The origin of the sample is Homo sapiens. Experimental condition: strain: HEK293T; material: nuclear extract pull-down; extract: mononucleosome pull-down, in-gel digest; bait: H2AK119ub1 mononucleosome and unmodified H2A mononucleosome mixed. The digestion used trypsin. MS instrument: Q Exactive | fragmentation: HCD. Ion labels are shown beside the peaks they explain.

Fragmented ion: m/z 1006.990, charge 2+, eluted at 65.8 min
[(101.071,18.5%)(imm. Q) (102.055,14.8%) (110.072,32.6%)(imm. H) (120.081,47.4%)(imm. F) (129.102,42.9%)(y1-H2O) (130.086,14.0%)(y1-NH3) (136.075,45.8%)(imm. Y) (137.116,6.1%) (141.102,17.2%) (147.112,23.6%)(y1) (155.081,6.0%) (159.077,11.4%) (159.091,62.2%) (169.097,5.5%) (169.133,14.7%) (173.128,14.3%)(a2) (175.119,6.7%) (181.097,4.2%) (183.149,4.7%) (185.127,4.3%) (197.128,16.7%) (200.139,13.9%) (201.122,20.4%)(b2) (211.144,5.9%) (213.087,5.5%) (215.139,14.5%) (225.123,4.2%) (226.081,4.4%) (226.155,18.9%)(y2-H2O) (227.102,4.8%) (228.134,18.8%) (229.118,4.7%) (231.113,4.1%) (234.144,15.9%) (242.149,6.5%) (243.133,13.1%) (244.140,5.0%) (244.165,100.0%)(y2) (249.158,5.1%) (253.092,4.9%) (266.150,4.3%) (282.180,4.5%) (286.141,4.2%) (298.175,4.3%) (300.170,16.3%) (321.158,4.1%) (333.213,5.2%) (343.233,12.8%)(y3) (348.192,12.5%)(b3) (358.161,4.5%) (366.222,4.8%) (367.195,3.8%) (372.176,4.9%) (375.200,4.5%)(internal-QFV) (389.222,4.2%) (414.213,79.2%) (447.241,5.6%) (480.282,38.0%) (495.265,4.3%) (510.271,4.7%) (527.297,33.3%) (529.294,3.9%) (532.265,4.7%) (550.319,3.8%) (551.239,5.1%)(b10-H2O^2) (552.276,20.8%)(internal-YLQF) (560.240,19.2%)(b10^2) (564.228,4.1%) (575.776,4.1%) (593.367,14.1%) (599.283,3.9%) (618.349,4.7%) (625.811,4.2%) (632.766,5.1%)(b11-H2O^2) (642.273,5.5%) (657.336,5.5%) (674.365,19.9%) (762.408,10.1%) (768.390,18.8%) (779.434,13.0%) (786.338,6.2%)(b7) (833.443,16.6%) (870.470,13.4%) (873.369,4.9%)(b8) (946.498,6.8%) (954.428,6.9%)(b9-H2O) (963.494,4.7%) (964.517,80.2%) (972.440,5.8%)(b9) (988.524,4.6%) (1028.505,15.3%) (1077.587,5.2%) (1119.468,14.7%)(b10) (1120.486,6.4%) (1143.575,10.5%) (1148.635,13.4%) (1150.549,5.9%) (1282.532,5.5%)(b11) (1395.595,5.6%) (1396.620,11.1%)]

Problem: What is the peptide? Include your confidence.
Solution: SLFAHDDSVM[Oxidation]YLQFVPK
Estimated confidence: 0.99

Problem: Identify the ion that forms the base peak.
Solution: The ion at m/z 244.165 is y2, corresponding to the last 2 residues (PK), charge 1+.

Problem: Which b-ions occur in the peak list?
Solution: b2, b3, b7, b8, b9, b10 and b11.